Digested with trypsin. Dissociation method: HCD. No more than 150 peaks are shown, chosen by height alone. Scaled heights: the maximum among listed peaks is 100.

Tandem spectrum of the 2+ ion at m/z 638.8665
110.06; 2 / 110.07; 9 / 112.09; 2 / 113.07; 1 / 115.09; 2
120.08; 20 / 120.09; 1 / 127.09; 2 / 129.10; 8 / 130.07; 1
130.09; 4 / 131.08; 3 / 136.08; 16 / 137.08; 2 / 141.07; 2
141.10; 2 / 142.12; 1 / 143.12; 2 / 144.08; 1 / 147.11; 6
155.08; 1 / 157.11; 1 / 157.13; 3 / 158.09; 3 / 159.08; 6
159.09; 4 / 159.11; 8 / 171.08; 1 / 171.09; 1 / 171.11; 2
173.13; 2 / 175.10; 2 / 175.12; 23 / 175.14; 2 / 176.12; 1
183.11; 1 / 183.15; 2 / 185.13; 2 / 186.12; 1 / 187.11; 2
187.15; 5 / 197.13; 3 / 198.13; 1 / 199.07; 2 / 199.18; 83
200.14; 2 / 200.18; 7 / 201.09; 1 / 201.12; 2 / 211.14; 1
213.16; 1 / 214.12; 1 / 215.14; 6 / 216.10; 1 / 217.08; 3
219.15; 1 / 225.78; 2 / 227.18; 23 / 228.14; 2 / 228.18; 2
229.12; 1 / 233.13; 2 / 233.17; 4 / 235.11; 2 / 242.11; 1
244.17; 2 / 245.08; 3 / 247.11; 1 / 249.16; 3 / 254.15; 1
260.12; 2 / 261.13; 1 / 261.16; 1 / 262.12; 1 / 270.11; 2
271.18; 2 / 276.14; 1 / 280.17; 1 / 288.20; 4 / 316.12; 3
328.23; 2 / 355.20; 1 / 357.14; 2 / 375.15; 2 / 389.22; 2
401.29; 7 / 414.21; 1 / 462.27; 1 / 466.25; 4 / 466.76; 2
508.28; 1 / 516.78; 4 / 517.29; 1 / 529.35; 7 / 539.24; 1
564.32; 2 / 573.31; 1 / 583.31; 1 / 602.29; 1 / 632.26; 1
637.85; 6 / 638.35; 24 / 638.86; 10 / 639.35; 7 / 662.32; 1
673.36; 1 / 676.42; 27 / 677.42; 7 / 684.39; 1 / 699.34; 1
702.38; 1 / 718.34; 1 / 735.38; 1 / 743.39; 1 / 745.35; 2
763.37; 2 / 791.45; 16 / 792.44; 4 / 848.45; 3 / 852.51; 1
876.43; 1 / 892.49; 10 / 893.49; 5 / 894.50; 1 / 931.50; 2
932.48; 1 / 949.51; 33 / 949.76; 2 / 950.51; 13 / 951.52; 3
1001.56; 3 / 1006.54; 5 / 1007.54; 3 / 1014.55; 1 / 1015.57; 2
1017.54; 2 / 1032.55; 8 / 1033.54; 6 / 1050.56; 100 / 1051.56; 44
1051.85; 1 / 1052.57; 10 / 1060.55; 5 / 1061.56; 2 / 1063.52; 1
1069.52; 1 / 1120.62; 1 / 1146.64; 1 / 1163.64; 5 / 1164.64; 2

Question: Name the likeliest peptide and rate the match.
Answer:
1) LITGTDFQLLR, secure

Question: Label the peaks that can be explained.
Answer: y(1) 175.12, y(2) 288.20, y(3) 401.29, y(4) 529.35, y(5) 676.42, y(6) 791.45, y(7) 892.49, y(8) 949.51, y(9) 1050.56, y(10) 1163.64, b(2) 227.18, b(3) 328.23, y(1)-H2O 157.11, y(1)-NH3 158.09, y(2)-NH3 271.18, y(8)-H2O 931.50, y(8)-NH3 932.48, y(8)-H2O(2+) 466.25, y(9)-H2O 1032.55, y(9)-NH3 1033.54, y(9)-H2O(2+) 516.78, y(10)-H2O(2+) 573.31, b(6)-H2O 583.31, a(2) 199.18, internal TG-CO 131.08, internal TG-H2O 141.07, internal TG 159.08, internal IT-CO 187.15, internal IT-H2O 197.13, internal TD-H2O 199.07, internal IT 215.14, internal TD 217.08, internal TGT-H2O 242.11, internal TGT 260.12, internal FQ 276.14, internal TGTD 375.15, internal FQL 389.22, imm(R-NH3) 112.09, imm(F) 120.08, y(1) M+1 176.12, a(2) M+1 200.18, b(2) M+1 228.18, y(9)-H2O(2+) M+1 517.29, y(5) M+1 677.42, y(6) M+1 792.44, y(7) M+1 893.49, y(7) M+2 894.50, y(8) M+1 950.51, y(8) M+2 951.52, y(9) M+1 1051.56, y(9) M+2 1052.57, y(10) M+1 1164.64

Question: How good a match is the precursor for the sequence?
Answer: Theoretical m/z = 638.8666, thus error = -0.2 ppm.

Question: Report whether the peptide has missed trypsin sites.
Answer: No missed cleavages.

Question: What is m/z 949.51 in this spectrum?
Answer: m/z 949.51 represents y(8), namely the last 8 residues (GTDFQLLR), charge 1+.